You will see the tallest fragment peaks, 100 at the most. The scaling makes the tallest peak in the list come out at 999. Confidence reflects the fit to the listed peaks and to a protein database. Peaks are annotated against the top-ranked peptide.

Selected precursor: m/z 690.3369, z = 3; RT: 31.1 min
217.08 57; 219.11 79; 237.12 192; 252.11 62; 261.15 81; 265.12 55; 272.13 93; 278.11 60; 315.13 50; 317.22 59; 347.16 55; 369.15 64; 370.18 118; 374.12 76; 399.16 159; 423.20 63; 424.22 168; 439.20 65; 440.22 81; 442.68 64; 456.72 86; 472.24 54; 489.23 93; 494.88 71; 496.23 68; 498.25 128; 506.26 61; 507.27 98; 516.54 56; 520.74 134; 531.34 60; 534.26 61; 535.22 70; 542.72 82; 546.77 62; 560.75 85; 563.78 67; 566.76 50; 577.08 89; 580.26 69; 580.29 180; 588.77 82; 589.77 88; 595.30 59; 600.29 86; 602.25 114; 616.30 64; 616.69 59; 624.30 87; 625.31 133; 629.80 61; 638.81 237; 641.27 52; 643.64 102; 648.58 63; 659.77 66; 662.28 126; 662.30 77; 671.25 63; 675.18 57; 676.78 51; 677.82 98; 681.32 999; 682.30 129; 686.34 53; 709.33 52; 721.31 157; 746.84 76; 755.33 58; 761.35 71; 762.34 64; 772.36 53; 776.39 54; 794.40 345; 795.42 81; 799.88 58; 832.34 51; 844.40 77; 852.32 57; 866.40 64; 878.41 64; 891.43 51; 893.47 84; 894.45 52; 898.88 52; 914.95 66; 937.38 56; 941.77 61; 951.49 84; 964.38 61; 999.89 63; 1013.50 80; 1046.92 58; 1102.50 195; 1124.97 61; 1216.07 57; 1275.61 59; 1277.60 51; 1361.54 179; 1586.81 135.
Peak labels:
  261.15 y2 +NK
  424.22 y3 +Y
  624.30 y5 +AE
  681.32 y6 +G
  794.40 y7 +L
  893.47 y8 +V
  265.12 b2 +TY
  662.30 b5 +PHY
  761.35 b6 +V
  588.77 b10^2
  1275.61 b11 +V
  776.39 y7-H2O
  595.30 y11-H2O^2
  894.45 y16-NH3^2
  844.40 b7-H2O
  1102.50 b9-NH3
  580.26 b10-NH3^2
  629.80 b11-NH3^2
  686.34 b12-NH3^2
  237.12 a2
  315.13 QEG internal
Candidate peptides:
  TYPHYVTQEGVLGAEYNK: 99%
Modifications: none; Precursor error: -0.6 ppm; Matched intensity: 32%; Protein: Alpha-glucosidase (CCNA_00838, A0A0H3C6M8); Taxon: Caulobacter vibrioides; Precursor neutral mass: 2067.989 Da

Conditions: Sample origin: Caulobacter vibrioides NA1000. Sample details: strain: NA1000; material: whole cells. Digestion of the proteins employed trypsin. Instrument: timsTOF Pro.